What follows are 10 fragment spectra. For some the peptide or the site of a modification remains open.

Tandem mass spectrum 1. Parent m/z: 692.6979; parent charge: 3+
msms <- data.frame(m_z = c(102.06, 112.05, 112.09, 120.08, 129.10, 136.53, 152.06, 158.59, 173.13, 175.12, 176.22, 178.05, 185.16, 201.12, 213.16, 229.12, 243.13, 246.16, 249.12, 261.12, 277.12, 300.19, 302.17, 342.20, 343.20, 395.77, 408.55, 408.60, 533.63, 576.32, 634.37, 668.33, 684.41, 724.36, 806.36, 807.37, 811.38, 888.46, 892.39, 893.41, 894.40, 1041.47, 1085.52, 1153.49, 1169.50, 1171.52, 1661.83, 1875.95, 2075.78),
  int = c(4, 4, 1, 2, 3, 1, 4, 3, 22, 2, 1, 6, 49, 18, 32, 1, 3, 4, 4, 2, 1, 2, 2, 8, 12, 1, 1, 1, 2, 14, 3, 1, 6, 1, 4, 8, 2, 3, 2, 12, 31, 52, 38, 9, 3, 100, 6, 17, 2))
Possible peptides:
  TVAAQQVARLESAM(ox)C(cam)LRR, probability 0.60
Fragment assignments: 175.12 (y1), 1875.95 (y16), 201.12 (b2), 343.20 (b4), 173.13 (a2), 102.06 (immonium E), 112.09 (immonium R-NH3)

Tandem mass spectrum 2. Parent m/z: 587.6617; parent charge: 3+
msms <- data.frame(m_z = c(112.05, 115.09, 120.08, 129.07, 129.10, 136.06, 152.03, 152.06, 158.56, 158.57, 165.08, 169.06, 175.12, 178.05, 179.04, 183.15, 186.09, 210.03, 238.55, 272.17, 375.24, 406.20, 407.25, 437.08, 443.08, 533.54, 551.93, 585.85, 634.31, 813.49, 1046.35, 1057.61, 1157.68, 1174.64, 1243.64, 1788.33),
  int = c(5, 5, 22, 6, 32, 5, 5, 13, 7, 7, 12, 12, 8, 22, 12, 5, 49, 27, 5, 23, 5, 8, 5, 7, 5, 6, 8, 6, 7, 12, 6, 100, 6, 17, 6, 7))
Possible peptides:
  GQIEYIPFPDKLKGR, probability 0.90
PTMs: none; Explained intensity: 45%; Residues the ladder does not order: G1-Q2, I3-Y5, P7-F8, P9-G14
Fragment assignments: 175.12 (y1), 813.49 (y7), 407.25 (y7++), 1057.61 (y9), 585.85 (y10++), 186.09 (b2), 169.06 (b2-NH3), 406.20 (int IEY), 120.08 (immonium F)

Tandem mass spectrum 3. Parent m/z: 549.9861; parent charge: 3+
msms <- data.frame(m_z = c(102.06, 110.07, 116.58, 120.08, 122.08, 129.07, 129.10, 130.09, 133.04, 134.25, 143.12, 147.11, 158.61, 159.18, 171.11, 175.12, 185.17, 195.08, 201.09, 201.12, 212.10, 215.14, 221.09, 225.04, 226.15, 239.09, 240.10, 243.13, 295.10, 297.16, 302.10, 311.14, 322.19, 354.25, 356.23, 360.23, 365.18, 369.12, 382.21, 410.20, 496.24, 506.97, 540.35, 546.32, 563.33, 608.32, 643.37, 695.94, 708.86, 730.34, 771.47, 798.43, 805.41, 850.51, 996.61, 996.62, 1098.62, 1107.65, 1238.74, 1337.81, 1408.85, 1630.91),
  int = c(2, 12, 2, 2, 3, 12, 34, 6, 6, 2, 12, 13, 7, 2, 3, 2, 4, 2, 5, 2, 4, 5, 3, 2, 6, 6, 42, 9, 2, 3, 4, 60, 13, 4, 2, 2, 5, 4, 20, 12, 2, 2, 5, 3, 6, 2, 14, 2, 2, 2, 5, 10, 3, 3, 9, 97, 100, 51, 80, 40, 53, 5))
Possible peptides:
  (pyro)-QQAVIEPKKPQATVK, probability 0.99
PTMs: cyclisation to pyroglutamate on the N-terminus; Explained intensity: 72%; Residues the ladder does not order: Q1-Q2, P7-K8, Q11-V14
Fragment assignments: 147.11 (y1), 546.32 (y5), 643.37 (y6), 322.19 (y6++), 771.47 (y7), 996.62 (y9), 563.33 (y10++), 1238.74 (y11), 1337.81 (y12), 1408.85 (y13), 240.10 (b2), 311.14 (b3), 410.20 (b4), 129.10 (y1-H2O), 130.09 (y1-NH3), 201.12 (y4-NH3++), 1107.65 (y10-H2O), 212.10 (a2), 382.21 (a4), 143.12 (int AV-CO), 171.11 (int AV), 215.14 (int IE-CO), 226.15 (int PK), 243.13 (int IE), 297.16 (int PQA), 354.25 (int PKK), 102.06 (immonium E)

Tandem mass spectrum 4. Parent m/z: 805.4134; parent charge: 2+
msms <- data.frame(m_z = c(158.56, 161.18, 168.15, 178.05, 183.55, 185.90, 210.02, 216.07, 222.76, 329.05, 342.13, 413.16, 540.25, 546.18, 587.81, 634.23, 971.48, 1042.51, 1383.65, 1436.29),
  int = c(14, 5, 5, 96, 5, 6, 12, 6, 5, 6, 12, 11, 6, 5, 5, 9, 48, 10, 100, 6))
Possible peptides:
  LLPEDAPSADRNAQL, probability 0.60
Fragment assignments: 971.48 (y9), 1042.51 (y10), 1383.65 (y13), 342.13 (int PED)

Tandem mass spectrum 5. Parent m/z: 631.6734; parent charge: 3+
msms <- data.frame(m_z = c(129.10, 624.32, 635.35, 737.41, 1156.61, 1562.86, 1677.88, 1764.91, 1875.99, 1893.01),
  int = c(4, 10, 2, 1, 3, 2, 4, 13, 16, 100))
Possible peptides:
  KSDQNVRGATVLPHGTGR, probability 0.90
PTMs: none; Explained intensity: 87%; Residues the ladder does not order: Q4-V11, P13-R18
Fragment assignments: 624.32 (y6), 737.41 (y7), 1562.86 (y15), 1677.88 (y16), 1764.91 (y17), 1156.61 (b11), 635.35 (b12++), 1893.01 (parent)

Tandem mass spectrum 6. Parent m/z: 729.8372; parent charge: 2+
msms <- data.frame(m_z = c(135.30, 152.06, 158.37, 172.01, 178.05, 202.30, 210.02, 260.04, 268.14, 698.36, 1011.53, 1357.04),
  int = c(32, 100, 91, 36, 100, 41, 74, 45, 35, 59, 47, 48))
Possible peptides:
  M(ox)NADDVVFTFQR, probability 0.60
Fragment assignments: 698.36 (y5), 1011.53 (y8)

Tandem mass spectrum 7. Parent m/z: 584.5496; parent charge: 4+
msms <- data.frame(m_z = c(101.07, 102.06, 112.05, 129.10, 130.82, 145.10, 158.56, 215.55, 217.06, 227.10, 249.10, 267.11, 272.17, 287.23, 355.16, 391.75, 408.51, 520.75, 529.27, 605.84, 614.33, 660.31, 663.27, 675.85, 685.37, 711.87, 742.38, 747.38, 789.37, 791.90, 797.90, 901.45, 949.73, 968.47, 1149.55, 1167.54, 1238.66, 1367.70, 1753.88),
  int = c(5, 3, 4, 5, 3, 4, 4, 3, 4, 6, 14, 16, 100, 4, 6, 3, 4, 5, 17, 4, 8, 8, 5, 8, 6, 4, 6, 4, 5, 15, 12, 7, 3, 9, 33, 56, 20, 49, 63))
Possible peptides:
  ARKLEQQQANAEPEQQVDPR, probability 0.90
PTMs: none; Explained intensity: 40%; Residues the ladder does not order: A1-A11, P13-E14, Q16-D18, P19-R20
Fragment assignments: 272.17 (y2), 614.33 (y5), 742.38 (y6), 968.47 (y8), 1238.66 (b11), 1367.70 (b12), 675.85 (b12-NH3++), 355.16 (int PEQ), 101.07 (immonium Q), 102.06 (immonium E)

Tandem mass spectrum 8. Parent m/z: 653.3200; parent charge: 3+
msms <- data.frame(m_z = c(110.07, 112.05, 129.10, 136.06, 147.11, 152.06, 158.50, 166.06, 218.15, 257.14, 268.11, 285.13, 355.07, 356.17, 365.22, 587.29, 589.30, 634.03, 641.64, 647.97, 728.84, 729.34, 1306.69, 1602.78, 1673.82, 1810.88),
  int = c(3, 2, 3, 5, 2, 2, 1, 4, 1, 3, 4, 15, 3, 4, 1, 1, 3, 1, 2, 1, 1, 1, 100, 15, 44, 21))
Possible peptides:
  FHAGANVGC(cam)GRDHTLFAK, probability 0.90
PTMs: carbamidomethylation on C9; Explained intensity: 46%; Residues the ladder does not order: G4-L15
Fragment assignments: 147.11 (y1), 218.15 (y2), 365.22 (y3), 1602.78 (y15), 1673.82 (y16), 1810.88 (y17), 285.13 (b2), 356.17 (b3), 129.10 (y1-H2O), 257.14 (a2), 110.07 (immonium H)

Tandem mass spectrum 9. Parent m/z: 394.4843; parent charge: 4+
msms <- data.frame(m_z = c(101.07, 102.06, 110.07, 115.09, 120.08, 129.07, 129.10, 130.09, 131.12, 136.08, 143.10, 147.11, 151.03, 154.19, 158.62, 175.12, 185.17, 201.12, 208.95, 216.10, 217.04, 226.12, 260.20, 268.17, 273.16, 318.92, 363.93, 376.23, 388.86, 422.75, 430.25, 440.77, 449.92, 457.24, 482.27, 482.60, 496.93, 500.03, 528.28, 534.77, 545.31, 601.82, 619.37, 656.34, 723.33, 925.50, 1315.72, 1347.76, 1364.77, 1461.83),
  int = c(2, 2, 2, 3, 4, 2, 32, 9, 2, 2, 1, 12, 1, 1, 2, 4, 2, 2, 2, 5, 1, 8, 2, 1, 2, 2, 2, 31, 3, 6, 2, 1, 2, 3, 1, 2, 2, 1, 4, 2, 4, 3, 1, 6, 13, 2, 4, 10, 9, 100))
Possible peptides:
  IPQEVKEKYTVLK, probability 0.90
PTMs: none; Explained intensity: 70%; Residues the ladder does not order: Q3-E7, K8-V11
Fragment assignments: 147.11 (y1), 260.20 (y2), 376.23 (y6++), 1364.77 (y11), 1461.83 (y12), 1315.72 (b11), 129.10 (y1-H2O), 130.09 (y1-NH3), 1347.76 (y11-NH3), 201.12 (int TV), 226.12 (int PQ), 101.07 (immonium Q), 102.06 (immonium E), 136.08 (immonium Y)

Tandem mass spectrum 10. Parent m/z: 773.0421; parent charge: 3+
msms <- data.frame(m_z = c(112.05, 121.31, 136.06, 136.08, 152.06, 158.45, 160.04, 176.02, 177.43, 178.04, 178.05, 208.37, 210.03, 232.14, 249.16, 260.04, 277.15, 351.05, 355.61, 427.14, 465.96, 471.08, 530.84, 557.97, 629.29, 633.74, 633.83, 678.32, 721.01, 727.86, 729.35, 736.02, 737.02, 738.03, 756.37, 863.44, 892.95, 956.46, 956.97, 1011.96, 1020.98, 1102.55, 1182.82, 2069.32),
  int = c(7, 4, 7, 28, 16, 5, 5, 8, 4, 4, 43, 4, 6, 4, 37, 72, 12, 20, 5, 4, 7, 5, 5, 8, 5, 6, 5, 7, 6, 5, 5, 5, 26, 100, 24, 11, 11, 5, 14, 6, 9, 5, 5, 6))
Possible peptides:
  LYEGETLGVVGESGC(cam)GKSTFAR, probability 0.90
PTMs: carbamidomethylation on C15; Explained intensity: 24%; Residues the ladder does not order: L1-Y2, G4-E5, T6-L7, V10-R22
Fragment assignments: 678.32 (y13++), 727.86 (y14++), 756.37 (y15++), 863.44 (y17++), 956.46 (y19++), 1020.98 (y20++), 277.15 (b2), 249.16 (a2), 136.08 (immonium Y)

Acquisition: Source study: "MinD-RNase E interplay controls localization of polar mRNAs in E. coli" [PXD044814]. Organism(s): Escherichia coli. The peptides come from proteins digested with trypsin. Analysis was carried out on Q Exactive Plus. Where isotope peaks gave a fragment's charge, it was converted to its singly charged m/z.